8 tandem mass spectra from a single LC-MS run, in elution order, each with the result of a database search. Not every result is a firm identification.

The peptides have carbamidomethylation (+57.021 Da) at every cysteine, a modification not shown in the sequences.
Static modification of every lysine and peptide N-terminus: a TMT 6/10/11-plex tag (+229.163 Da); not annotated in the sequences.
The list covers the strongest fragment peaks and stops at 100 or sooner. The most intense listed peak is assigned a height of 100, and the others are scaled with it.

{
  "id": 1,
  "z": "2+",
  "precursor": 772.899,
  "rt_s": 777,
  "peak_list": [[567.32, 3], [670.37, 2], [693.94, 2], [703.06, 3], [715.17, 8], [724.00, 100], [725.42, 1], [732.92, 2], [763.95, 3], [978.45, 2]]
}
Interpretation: QSRS[Phospho]PLPSHAR (low, 45%); QS[Phospho]RSPLPSHAR (very low, 10%)
Positional isomers that this scan does not fully resolve.
Ion assignments (best match): precursor-H3PO4 2+ at 724.00; precursor-H2O 2+ at 763.95; y5 at 567.32; b4-H3PO4 at 670.37; b6 at 978.45

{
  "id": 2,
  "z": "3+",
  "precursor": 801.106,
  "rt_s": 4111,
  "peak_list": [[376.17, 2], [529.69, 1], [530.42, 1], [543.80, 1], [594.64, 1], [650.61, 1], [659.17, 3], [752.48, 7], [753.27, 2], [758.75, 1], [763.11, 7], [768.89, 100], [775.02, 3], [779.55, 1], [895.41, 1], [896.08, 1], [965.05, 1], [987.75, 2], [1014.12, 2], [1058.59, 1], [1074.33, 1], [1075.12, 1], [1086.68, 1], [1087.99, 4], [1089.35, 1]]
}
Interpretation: ESS[Phospho]KDEEPLKDK (low, 50%); ES[Phospho]SKDEEPLKDK (low, 40%)
Positional isomers that this scan does not fully resolve.
Source protein: Microtubule-associated protein 2 (Map2, P20357)
Protein's organism: Mus musculus
Ion assignments (best match): precursor-H3PO4 3+ at 768.89; y7 2+ at 659.17; b5-H3PO4 at 987.75

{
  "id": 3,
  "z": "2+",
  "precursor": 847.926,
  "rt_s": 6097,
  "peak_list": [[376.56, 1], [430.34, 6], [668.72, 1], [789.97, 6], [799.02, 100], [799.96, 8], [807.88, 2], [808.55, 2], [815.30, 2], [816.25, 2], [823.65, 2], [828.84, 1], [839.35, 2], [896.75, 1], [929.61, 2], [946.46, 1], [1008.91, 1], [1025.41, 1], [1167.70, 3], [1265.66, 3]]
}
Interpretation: AEPYVAS[Phospho]EYK (fairly high, 90%)
Calculated mass: 1693.8370 Da
Bond coverage: 2 of 9
Source protein: Dedicator of cytokinesis protein 9 (Dock9, Q8BIK4)
Protein's organism: Mus musculus
Order not shown by the fragments: A1-E2, P3-Y9
Ion assignments: precursor-H3PO4 2+ at 799.02; b2 at 430.34; y8-H3PO4 at 1167.70; y8 at 1265.66; b7-H3PO4 at 929.61; precursor-H2O 2+ at 839.35; y5-H3PO4 at 808.55; y1 at 376.56

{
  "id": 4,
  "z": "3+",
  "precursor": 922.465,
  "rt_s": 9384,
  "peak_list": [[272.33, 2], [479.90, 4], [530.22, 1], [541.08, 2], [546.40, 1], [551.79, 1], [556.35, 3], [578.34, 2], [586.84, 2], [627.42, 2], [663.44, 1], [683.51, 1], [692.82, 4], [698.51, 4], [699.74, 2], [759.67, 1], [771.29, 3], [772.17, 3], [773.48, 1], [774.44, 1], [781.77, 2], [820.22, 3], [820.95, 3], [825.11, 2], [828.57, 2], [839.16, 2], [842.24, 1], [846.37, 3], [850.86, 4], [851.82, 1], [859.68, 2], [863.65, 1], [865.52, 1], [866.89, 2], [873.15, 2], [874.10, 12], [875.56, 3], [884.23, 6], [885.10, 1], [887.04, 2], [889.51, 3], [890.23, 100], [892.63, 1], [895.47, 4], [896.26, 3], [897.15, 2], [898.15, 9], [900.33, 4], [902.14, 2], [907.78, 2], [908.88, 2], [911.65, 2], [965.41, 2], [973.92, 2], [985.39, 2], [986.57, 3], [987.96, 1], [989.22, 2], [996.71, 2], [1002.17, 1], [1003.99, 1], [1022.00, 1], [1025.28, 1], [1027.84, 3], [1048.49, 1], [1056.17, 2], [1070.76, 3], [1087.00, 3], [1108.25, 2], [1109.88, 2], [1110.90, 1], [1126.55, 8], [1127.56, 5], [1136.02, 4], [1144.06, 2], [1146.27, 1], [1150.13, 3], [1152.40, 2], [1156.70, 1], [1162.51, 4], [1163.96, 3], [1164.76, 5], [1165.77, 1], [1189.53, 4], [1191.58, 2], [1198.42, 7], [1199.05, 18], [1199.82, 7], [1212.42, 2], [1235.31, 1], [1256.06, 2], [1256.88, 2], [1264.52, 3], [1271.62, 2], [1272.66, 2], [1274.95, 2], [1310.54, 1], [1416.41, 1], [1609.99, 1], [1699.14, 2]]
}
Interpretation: ASPAAAEEAVPEWASCLKS[Phospho]PR (medium, 65%); ASPAAAEEAVPEWAS[Phospho]CLKSPR (very low, 25%)
Positional isomers that this scan does not fully resolve.
Source protein: Synaptopodin (Synpo, Q8CC35)
Protein's organism: Mus musculus
Ion assignments (best match): precursor-H3PO4 3+ at 890.23; b19-H3PO4 2+ at 1199.05; b10 at 1126.55; b10 isotope at 1127.56; y19 2+ at 1189.53; y10 2+ at 772.17; b4 at 556.35; y2 at 272.33

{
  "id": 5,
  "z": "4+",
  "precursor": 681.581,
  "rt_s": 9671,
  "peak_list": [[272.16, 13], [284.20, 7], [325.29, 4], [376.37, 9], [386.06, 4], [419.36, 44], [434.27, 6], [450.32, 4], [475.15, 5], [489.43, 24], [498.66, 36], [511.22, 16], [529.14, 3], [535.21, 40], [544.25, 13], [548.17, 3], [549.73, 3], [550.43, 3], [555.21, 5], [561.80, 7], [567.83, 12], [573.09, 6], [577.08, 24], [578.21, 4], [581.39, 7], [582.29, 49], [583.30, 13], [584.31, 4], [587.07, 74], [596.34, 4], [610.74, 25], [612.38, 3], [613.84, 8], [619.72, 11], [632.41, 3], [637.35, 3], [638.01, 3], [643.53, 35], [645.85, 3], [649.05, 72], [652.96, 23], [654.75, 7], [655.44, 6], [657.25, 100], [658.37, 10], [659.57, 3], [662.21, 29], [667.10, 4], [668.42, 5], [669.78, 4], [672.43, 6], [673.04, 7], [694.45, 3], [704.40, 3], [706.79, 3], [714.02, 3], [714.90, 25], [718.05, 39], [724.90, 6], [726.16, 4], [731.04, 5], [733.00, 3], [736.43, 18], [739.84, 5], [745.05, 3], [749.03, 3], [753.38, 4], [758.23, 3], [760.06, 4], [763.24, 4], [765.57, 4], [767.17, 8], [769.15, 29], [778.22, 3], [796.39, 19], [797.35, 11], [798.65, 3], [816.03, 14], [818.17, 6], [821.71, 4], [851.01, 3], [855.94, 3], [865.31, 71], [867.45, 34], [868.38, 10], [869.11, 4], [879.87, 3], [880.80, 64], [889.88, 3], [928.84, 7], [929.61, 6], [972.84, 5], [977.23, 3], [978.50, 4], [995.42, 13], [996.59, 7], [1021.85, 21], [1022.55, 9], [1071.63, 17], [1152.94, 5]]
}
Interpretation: LDDGHLNNSLGS[Phospho]PVQADVYFPR (medium, 65%); LDDGHLNNS[Phospho]LGSPVQADVYFPR (very low, 35%)
Positional isomers that this scan does not fully resolve.
Ion assignments (best match): precursor-H3PO4 4+ at 657.25; y15 2+ or b14 2+ at 865.31; y4 at 582.29; y3 at 419.36; b12-H3PO4 2+ or y19 3+ at 718.05; y7 at 867.45; b17 2+ at 1021.85; y6 at 796.39; b18 2+ at 1071.63; y4 isotope at 583.30; y8 at 995.42; y2 at 272.16; y6 isotope at 797.35; y7 isotope at 868.38; y8 isotope at 996.59; b15-H3PO4 2+ at 879.87

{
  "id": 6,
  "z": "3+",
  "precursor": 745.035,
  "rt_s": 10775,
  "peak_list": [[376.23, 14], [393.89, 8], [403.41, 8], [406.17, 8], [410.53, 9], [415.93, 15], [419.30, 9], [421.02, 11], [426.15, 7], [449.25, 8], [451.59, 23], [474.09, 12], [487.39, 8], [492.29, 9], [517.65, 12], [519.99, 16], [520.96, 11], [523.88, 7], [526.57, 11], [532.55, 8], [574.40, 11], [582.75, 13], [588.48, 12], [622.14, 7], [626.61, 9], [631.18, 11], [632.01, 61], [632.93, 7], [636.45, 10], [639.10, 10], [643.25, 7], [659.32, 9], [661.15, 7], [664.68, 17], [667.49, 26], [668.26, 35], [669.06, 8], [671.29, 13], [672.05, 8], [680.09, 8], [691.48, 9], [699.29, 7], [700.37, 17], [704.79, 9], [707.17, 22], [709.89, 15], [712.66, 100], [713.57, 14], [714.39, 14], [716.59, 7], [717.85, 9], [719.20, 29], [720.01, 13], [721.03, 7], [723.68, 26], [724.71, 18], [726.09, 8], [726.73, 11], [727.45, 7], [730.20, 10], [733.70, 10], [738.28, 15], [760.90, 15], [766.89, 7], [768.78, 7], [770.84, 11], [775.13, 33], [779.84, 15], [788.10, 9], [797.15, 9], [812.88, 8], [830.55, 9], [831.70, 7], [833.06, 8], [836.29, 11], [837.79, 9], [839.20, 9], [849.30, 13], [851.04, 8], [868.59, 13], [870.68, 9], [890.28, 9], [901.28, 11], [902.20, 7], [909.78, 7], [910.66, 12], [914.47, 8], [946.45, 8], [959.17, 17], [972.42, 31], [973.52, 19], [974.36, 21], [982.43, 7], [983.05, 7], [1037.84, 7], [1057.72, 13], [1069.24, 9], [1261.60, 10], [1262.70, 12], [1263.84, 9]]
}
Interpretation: DEWGLAAPIS[Phospho]PGPLTPM[Oxidation]R (medium, 70%); DEWGLAAPISPGPLT[Phospho]PM[Oxidation]R (very low, 25%)
Positional isomers that this scan does not fully resolve.
Source protein: Microtubule-associated protein 2 (Map2, P20357)
Protein's organism: Mus musculus
Ion assignments (best match): precursor-H3PO4 3+ at 712.66; b7 at 972.42; b7 isotope at 973.52; y6 at 730.20; y11 at 1261.60; b10-H3PO4 2+ at 626.61; b5 at 830.55; y3 at 419.30; b4-H2O at 699.29

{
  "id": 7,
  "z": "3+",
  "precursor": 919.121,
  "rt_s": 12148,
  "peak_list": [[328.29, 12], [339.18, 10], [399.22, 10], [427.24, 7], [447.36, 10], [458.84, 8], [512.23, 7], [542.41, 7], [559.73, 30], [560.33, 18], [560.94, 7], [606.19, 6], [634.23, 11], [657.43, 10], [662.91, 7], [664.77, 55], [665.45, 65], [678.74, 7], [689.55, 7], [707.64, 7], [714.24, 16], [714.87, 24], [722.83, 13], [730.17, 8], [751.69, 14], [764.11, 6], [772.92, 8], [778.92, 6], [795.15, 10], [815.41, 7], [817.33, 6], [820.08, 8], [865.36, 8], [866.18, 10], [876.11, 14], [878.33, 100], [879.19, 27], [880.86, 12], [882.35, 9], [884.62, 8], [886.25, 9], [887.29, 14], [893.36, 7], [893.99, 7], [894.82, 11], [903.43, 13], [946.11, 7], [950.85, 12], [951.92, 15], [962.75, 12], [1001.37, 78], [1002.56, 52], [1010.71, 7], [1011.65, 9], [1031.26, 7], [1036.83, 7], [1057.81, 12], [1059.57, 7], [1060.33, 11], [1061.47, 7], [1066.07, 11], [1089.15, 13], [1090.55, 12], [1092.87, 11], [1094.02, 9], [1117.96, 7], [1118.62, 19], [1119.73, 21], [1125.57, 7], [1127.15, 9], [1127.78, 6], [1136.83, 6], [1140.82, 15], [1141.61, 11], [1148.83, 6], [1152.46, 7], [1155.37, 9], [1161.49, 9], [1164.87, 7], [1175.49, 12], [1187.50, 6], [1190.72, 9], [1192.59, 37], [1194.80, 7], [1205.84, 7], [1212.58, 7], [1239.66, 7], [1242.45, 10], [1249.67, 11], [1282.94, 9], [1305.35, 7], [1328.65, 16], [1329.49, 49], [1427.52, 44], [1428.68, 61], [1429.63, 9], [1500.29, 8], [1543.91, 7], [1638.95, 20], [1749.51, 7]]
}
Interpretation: QS[Phospho]SFEIPDDVPLPAGWEMAK (low, 45%); QSS[Phospho]FEIPDDVPLPAGWEMAK (low, 40%)
Positional isomers that this scan does not fully resolve.
Source protein: Transcriptional coactivator YAP1 (Yap1, P46938)
Protein's organism: Mus musculus
Ion assignments (best match): y14 2+ at 878.33; b6 at 1001.37; y10 2+ at 664.77; b6 isotope at 1002.56; b10-H3PO4 at 1329.49; b10 at 1427.52; y8 2+ at 559.73; y8 at 1118.62; y10 at 1328.65; b6-H3PO4 or b14 2+ at 903.43; y2 or y5 2+ at 447.36; b18 2+ at 1155.37; b19 2+ or y19-H2O 2+ at 1190.72; b2-H3PO4 at 427.24; y5 at 893.36

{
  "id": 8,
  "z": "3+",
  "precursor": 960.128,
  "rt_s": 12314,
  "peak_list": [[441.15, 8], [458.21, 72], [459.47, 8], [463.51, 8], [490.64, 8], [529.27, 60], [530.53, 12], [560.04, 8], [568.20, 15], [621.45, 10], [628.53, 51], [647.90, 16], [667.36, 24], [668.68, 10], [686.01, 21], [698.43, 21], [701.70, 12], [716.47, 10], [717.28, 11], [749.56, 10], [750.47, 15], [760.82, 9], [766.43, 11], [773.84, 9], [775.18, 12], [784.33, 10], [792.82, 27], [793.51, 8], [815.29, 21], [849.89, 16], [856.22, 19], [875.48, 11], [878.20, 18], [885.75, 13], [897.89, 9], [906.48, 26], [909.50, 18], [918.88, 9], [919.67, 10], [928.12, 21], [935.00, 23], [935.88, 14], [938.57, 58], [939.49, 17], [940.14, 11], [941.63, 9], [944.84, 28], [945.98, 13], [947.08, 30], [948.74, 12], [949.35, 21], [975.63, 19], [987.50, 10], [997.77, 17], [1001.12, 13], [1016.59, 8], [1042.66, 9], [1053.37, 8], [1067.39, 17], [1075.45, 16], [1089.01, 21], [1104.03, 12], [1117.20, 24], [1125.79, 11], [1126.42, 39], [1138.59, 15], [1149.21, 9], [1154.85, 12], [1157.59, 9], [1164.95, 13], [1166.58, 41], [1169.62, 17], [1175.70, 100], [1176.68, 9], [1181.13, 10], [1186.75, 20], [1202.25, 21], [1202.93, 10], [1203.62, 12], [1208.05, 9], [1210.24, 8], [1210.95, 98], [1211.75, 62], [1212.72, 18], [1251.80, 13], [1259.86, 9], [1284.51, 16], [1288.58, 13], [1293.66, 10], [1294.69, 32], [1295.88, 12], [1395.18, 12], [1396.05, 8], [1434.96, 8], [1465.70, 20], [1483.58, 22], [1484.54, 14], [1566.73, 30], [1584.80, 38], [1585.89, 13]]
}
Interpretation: TGLCS[Phospho]PEDNSLTPLLDEVVAPEGR (fairly high, 85%)
Calculated mass: 2877.3670 Da
Bond coverage: 7 of 23
Source protein: Protein FAM171A2 (Fam171a2, A2A699)
Protein's organism: Mus musculus
Order not shown by the fragments: T1-L11, P13-L14, L15-V18, E22-R24
Ion assignments: b19 2+ at 1175.70; b20 2+ or b21-H3PO4 2+ at 1210.95; y4 at 458.21; y5 at 529.27; y6 at 628.53; b19-H2O 2+ at 1166.58; b18 2+ or b19-H3PO4 2+ at 1126.42; b12 at 1584.80; y12 at 1294.69; b12 2+ or b13-H3PO4 2+ at 792.82; b18-H2O 2+ at 1117.20; b11 at 1483.58; b20-H2O 2+ at 1202.25; y13 2+ at 698.43; y12 2+ at 647.90; b11 isotope at 1484.54; b12 isotope at 1585.89; y12 isotope at 1295.88; b21 2+ at 1259.86; b14 2+ at 897.89; y4-NH3 at 441.15

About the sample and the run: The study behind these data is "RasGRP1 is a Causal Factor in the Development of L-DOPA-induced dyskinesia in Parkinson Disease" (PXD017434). The sample originates from Mus musculus. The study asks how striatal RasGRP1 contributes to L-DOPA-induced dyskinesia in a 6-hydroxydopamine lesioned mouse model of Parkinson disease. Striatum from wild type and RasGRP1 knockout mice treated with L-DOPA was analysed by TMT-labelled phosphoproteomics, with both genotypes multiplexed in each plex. Sample details: material: striatum; treatment: L-DOPA; extract: phosphopeptide enrichment (Fe-NTA). Digestion enzyme: trypsin. MS instrument: Orbitrap Fusion | fragmentation: CID. Fragment masses are of low resolution, good to about 0.5 m/z.